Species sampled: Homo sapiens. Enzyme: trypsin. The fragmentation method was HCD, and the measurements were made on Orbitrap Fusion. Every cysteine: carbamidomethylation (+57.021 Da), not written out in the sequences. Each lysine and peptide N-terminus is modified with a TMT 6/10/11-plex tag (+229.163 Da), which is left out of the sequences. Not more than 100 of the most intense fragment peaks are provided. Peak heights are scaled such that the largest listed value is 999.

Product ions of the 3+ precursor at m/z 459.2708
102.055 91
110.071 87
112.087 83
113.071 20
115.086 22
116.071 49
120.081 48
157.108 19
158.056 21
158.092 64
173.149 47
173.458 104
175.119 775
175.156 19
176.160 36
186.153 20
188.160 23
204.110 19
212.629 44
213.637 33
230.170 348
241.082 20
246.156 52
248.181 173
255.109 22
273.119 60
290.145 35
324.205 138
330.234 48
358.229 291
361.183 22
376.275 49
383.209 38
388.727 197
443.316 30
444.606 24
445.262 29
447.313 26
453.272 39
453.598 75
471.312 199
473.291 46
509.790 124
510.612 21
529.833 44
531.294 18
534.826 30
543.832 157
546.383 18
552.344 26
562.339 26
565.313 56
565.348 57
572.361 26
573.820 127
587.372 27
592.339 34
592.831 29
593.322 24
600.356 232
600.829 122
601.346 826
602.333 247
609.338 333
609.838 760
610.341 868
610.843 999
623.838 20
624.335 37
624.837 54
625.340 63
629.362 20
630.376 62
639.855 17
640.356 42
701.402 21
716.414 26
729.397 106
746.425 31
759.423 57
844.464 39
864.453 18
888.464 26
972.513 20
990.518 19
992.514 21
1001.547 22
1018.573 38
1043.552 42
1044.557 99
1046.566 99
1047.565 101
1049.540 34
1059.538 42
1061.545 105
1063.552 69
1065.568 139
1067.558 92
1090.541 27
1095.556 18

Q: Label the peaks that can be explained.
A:
102.055 imm. E
112.087 imm. R-NH3
157.108 y1-H2O+
158.092 y1-NH3+
175.119 y1+
230.170 whole tag
273.119 y2-NH3+
290.145 y2+
324.205 y3++
330.234 a1+
358.229 b1+
388.727 y4++
443.316 a2+
453.598 precursor-NH3+++
471.312 b2+
509.790 y6++
534.826 b5-H2O++
543.832 b5++
572.361 a3+
592.339 b6-H2O++
592.831 b6-NH3++
600.356 b3+
601.346 b6++
602.333 int(EKD)
630.376 y3-NH3+
701.402 a4+
729.397 b4+
759.423 y4-NH3+
888.464 y5-NH3+
1001.547 y6-NH3+
1018.573 y6+

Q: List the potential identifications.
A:
* QLEEKDR [99%]

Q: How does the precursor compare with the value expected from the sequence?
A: The m/z should be 459.2697 in theory, so the error is +2.4 ppm.

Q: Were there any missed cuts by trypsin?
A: 1, on the C-terminal side of K5.

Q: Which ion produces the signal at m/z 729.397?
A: m/z 729.397 is due to b4+, that is, the first 4 residues (QLEE), charge 1+.

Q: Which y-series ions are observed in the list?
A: y1, y2, y3, y4 and y6.